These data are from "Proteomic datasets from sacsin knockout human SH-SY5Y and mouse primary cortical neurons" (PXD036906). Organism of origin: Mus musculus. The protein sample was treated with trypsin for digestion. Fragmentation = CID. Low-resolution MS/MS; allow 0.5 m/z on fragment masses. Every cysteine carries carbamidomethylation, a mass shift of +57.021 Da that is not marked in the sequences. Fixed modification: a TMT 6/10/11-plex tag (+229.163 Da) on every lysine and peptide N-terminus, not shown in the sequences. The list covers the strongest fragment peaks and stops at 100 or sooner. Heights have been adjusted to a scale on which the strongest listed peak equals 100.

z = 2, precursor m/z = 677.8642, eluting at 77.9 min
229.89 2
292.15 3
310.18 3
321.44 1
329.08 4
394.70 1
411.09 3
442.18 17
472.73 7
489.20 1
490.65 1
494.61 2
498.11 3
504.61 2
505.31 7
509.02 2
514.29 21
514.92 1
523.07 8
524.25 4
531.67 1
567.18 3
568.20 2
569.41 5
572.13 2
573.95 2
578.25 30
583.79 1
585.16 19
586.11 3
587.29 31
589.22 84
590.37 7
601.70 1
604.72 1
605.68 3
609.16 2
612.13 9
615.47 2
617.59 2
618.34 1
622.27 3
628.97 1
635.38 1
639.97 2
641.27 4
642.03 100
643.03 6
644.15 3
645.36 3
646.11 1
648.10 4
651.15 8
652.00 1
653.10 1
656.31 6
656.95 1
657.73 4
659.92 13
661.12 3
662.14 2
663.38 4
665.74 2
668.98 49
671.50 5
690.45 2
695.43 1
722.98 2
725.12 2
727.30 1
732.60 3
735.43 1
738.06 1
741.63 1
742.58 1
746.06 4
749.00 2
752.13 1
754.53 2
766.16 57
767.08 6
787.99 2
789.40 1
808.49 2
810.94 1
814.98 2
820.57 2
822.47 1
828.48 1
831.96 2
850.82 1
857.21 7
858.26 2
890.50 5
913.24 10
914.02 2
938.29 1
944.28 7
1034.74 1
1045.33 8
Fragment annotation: 411.09 -> y3, 498.11 -> y4, 612.13 -> y5, 766.16 -> y7, 913.24 -> y8, 329.08 -> b1, 442.18 -> b2, 589.22 -> b3, 857.21 -> b6, 944.28 -> b7, 1045.33 -> b8, 651.15 -> y6-18, 590.37 -> b3 13C, 652.00 -> y6-18 13C, 767.08 -> y7 13C, 858.26 -> b6 13C
Likeliest peptide: VLFPGNSTQY (confident, 99%)
Molecular formula: C60[13C]4H96N13[15N]O18
Monoisotopic mass: 1353.7132 Da
Precursor error: +0.5 ppm
Share of listed intensity explained: 34%
Protein: Microtubule-associated protein 1B (Map1b, P14873)
Position in protein: 487-496
Observed mass: 1353.714 Da
Specificity: one end was not made by the enzyme